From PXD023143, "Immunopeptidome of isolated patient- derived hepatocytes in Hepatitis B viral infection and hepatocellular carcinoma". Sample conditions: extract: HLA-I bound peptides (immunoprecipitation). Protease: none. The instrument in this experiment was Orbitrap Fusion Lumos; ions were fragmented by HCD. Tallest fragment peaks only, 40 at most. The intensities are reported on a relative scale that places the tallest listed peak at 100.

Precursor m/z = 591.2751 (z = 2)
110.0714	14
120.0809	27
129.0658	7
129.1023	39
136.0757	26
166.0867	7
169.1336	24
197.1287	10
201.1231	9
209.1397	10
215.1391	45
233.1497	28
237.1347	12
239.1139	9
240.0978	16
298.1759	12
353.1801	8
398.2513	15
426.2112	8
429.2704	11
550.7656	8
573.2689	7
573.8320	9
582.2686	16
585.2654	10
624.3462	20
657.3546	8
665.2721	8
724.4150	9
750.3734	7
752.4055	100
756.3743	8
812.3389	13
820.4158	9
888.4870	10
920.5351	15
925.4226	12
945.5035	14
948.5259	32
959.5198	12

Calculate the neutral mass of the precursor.
Taking the proton mass 1.00728 off the m/z and then multiplying by 2 gives 1180.536 Da.

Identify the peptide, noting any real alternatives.
QQLFNHTM[Oxidation]F
Confidence: 99%
Other possibilities: none found

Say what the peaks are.
110.0714 [imm(H)], 120.0809 [imm(F)], 166.0867 [y1], 239.1139 [b2-H2O], 240.0978 [b2-NH3], 353.1801 [b3-NH3], 426.2112 [b7-H2O++], 582.2686 [precursor-H2O++], 665.2721 [y5], 750.3734 [b6-H2O], 812.3389 [y6], 925.4226 [y7]

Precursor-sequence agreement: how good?
Using the theoretical m/z of 591.2740, one obtains an error of +1.8 ppm.